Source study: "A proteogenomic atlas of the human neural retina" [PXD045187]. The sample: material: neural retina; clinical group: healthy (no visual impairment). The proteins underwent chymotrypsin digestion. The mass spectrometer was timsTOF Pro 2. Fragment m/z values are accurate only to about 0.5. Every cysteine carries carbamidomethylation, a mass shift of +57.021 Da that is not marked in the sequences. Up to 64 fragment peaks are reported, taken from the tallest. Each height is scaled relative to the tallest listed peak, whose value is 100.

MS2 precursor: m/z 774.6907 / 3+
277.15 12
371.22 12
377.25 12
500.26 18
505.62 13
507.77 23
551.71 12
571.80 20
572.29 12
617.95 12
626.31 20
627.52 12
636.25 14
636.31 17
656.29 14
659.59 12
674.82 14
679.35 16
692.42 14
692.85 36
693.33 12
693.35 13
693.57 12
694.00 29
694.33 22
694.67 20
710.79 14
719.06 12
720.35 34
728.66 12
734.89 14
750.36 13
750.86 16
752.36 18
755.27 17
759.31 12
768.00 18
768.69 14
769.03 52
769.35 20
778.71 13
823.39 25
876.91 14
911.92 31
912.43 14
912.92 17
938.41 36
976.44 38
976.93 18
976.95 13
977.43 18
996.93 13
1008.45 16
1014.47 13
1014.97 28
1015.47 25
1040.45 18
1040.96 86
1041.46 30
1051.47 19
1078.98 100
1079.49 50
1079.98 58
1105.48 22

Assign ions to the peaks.
1078.98  b19^2
1040.96  y18^2
769.03  parent-H2O^3
976.44  y17^2
938.41  y8
692.85  b12^2
911.92  y16^2
823.39  y7
571.80  b10^2
1051.47  y9
500.26  b4
752.36  y6
636.31  b11^2
1014.47  b18^2
750.36  b13^2
371.22  b3

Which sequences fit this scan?
IEQEANEKAEEIDAKAEEEF - 0.99

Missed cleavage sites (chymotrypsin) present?
No site was missed.

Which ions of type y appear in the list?
y6, y7, y8, y9, y16, y17 and y18.

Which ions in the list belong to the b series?
b3, b4, b10, b11, b12, b13, b18 and b19.